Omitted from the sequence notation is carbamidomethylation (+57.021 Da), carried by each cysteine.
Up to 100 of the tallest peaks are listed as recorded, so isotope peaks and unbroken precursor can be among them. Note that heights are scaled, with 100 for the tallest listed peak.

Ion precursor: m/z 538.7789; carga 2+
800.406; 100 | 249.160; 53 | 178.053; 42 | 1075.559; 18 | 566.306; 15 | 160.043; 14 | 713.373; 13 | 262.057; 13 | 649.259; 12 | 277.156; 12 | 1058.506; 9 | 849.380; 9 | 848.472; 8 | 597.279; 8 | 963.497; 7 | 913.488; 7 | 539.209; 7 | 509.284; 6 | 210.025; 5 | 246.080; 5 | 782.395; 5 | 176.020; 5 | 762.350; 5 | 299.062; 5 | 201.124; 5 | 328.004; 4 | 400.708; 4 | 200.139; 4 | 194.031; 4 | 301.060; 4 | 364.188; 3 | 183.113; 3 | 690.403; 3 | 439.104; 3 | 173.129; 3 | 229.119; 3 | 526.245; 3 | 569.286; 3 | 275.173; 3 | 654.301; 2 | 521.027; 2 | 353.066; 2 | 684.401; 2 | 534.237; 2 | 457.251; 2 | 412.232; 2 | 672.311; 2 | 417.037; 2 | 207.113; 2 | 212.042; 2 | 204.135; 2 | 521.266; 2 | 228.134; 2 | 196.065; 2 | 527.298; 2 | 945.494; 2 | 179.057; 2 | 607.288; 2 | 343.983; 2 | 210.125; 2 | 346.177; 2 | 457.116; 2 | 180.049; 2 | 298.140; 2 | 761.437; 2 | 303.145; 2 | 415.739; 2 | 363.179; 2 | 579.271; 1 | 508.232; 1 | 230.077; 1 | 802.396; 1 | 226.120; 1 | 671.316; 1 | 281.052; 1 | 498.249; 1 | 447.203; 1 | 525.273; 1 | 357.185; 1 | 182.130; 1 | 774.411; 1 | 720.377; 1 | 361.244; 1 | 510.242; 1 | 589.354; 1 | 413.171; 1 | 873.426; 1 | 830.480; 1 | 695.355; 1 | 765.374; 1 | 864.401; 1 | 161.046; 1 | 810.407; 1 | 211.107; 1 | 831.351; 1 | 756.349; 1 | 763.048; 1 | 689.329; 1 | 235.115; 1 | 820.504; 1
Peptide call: YISFGPHAGK
Probability correct: 0.99
Elemental formula: C51H73N13O13
Monoisotopic mass: 1075.5451 Da
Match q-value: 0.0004
Specificity: one end was not made by the enzyme
Stretches of unproven order: G9-K10
Peak assignments: 800.41 (y8) | 249.16 (a2) | 566.31 (y6) | 713.37 (y7) | 277.16 (b2) | 913.49 (y9) | 509.28 (y5) | 782.40 (y8-H2O) | 201.12 (internal IS) | 400.71 (y8 2+) | 364.19 (b3) | 183.11 (internal IS-H2O) | 173.13 (internal IS-CO) | 275.17 (y3) | 457.25 (y9 2+) | 412.23 (y4) | 204.14 (y2) | 346.18 (b3-H2O) | 363.18 (internal GPHA) | 802.40 (b7) | 873.43 (b8)

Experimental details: The sample analysed here came from Mus musculus. Mouse spermatogonial stem cells were differentiated in vitro for 48 h by co-culture with testicular somatic cells, and lysates were used for pull-down with biotinylated histone H3 peptides. Unmodified H3, H3K9me2 and H3S10ph peptide baits (three replicates each) were compared to identify modification-specific binding proteins. The proteins had been digested by trypsin. Spectrometer: Orbitrap Fusion Lumos. Fragment m/z values are singly charged equivalents where a charge could be assigned, and as recorded otherwise.